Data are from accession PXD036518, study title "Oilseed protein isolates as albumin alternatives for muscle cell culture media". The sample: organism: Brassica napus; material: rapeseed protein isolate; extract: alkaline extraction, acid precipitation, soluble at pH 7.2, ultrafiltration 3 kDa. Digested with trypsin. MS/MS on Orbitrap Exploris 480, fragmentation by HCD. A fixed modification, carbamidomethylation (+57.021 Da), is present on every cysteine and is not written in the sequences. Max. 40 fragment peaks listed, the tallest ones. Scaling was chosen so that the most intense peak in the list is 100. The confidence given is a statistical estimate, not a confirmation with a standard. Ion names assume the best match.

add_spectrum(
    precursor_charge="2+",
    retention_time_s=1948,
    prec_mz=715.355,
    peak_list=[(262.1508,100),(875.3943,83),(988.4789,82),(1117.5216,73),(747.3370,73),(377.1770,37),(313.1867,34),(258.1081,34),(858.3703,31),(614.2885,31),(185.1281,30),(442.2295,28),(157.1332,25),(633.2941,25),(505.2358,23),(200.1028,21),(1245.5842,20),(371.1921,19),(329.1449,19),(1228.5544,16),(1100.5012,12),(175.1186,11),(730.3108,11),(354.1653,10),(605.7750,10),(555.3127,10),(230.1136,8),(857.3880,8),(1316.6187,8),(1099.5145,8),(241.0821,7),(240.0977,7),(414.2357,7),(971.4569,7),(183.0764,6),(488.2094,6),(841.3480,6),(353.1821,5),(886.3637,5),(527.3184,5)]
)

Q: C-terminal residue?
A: Arginine, written R.

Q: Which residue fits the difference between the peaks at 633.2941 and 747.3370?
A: The gap equals 114.0429 and corresponds to asparagine (N), which has a residue mass of 114.0429.

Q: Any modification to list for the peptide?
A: No reportable modification.

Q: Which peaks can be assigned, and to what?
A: 175.1186 y1 +R, 262.1508 y2 +S, 377.1770 y3 +D, 505.2358 y4 +Q, 633.2941 y5 +Q, 747.3370 y6 +N, 875.3943 y7 +Q, 988.4789 y8 +L, 1117.5216 y9 +E, 1245.5842 y10 +Q, 1316.6187 y11 +A, 185.1281 b2 +LA, 313.1867 b3 +Q, 442.2295 b4 +E, 555.3127 b5 +L, 488.2094 y4-17, 730.3108 y6-17, 857.3880 y7-18, 858.3703 y7-17, 971.4569 y8-17, 1099.5145 y9-18, 1100.5012 y9-17, 1228.5544 y10-17, 614.2885 y10-18^2, 157.1332 a2, 414.2357 a4, 527.3184 a5, 200.1028 AQ internal, 230.1136 QE-28 internal, 240.0977 QE-18 internal, 258.1081 QE internal, 329.1449 AQE internal, 353.1821 QEL-18 internal, 371.1921 QEL internal

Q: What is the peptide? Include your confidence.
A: LAQELQNQQDSR - near certain, 99%

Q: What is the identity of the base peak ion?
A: mz=262.1508; ion=y2; description=the last 2 residues (SR), charge 1+

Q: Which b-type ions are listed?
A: b2, b3, b4 and b5.

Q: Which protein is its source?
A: Cruciferin CRU1 (CRU1, P33525, Brassica napus), residues 269 to 280; the same sequence is also encoded elsewhere (other genes: 6).

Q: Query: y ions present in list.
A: y1, y2, y3, y4, y5, y6, y7, y8, y9, y10 and y11.